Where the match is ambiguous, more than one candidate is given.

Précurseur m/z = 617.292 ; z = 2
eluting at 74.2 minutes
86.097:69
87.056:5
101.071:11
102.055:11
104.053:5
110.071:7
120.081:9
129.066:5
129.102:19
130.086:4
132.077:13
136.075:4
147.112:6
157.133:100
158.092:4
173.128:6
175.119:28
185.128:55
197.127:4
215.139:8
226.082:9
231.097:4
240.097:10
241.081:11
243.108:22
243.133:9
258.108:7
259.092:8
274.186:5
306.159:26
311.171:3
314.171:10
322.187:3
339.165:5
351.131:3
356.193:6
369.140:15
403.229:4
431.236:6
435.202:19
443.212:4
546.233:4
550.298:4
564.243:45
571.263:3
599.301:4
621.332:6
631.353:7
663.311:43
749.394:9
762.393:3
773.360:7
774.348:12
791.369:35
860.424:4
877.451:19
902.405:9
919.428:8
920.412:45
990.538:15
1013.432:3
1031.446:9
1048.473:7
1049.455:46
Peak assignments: {"175.119": "y1 +R", "306.159": "y2 +M", "435.202": "y3 +E", "564.243": "y4 +E", "663.311": "y5 +V", "791.369": "y6 +Q", "920.412": "y7 +Q[Deamidated]", "1049.455": "y8 +E", "185.128": "b2 +AL", "314.171": "b3 +E", "443.212": "b4 +Q[Deamidated]", "158.092": "y1-17", "546.233": "y4-18", "773.360": "y6-18", "774.348": "y6-17", "902.405": "y7-18", "1031.446": "y8-18", "157.133": "a2", "215.139": "int LE-28", "231.097": "int EQ[Deamidated]-28", "241.081": "int EQ[Deamidated]-18", "243.133": "int LE", "258.108": "int Q[Deamidated]Q", "259.092": "int EQ[Deamidated]", "86.097": "immonium L/I", "101.071": "immonium Q", "102.055": "immonium E", "104.053": "immonium M"}
Sequence: ALEQ[Deamidated]QVEEMR
Match confidence: secure, 99%
Alternative assignments: none close
Modifications: deamidation on Q4; Formula: C50H84N14O20S; Monoisotopic mass: 1232.5707 Da; Matched intensity: 71%; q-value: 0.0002; Stretches of unproven order: A1-L2

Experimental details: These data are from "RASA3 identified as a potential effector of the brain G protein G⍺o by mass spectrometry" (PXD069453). This sample is of Mus musculus origin. The sample: material: whole brain lysate immunoprecipitate; treatment: anti-Gαo IP, GDP; dose: 100 µM nucleotide; extract: gel plug in-gel tryptic digest. The digest was prepared with trypsin. Mass spectrometer: Q Exactive Plus.